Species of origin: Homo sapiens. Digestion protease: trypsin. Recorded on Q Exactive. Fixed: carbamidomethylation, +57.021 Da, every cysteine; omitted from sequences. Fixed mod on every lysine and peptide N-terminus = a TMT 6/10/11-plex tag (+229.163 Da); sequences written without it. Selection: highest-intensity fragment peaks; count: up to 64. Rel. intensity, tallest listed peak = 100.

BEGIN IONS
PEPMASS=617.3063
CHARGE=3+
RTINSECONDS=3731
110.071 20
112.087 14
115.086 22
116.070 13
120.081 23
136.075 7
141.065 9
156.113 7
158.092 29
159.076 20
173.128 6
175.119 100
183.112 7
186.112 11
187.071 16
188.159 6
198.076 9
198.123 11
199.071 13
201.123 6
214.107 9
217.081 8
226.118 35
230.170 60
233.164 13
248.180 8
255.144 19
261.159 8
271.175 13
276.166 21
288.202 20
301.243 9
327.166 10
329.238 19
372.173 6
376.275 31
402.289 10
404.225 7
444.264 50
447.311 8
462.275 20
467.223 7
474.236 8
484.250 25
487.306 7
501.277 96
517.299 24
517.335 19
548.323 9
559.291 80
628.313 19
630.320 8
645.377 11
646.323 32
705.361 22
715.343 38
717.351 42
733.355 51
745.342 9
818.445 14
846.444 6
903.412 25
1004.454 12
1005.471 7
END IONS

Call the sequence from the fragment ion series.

A neutral mass of 1848.897 Da follows from the precursor at m/z 617.3063 with charge 3+.

y fragments, read from the C-terminus, starting with one water and one proton (19.018):
y1 175.119: +156.101 = R
y2 276.166: +101.047 = T
y3 404.225: +128.059 = Q
y4 501.277: +97.052 = P
y5 630.320: +129.043 = E
y6 717.351: +87.031 = S
y 903.412: +186.061 = a mass that would fit W, or A + D, or E + G
y 1004.454: +101.042 = T
Beyond the last y ion, up to the whole peptide (MH+): 845.45 = a gap, left open

b ions read from the N-terminal end; the starting point is a proton (1.007):
b1 329.238: +328.231 = V with the terminal +229.16
b2 444.264: +115.026 = D
b3 559.291: +115.027 = possibly D
b4 646.323: +87.032 = S
b5 733.355: +87.032 = S
b6 846.444: +113.089 = L/I

Combined: VD[115.027]SSLT[186.061]SEPQTR. These steps give only the mass of each gap. L stands for leucine or isoleucine, which have the same mass.

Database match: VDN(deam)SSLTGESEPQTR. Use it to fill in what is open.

- N(deam): calculated 115.027, observed 115.027
- GE: calculated 186.064, observed 186.061
The whole peptide comes to 1848.890 Da, against 1848.897 measured.

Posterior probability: 0.99
Explained peaks:
| m/z | ion |
|---|---|
| 175.119 | y1 +R |
| 276.166 | y2 +T |
| 404.225 | y3 +Q |
| 501.277 | y4 +P |
| 630.320 | y5 +E |
| 717.351 | y6 +S |
| 903.412 | y8 +GE |
| 1004.454 | y9 +T |
| 329.238 | b1 +V |
| 444.264 | b2 +D |
| 559.291 | b3 +N(deam) |
| 646.323 | b4 +S |
| 733.355 | b5 +S |
| 846.444 | b6 +L |
| 158.092 | y1-NH3 |
| 484.250 | y4-NH3 |
| 628.313 | b4-H2O |
| 715.343 | b5-H2O |
| 301.243 | a1 |
| 705.361 | a5 |
| 818.445 | a6 |
| 141.065 | internal-TG-H2O |
| 159.076 | internal-TG |
| 173.128 | internal-SL-CO |
| 183.112 | internal-SL-H2O |
| 187.071 | internal-GE |
| 198.123 | internal-PQ-CO |
| 199.071 | internal-ES-H2O |
| 201.123 | internal-SL |
| 217.081 | internal-ES |
| 226.118 | internal-PQ |
| 327.166 | internal-PQT |
| 112.087 | imm R-NH3 |
| 230.170 | cleaved tag |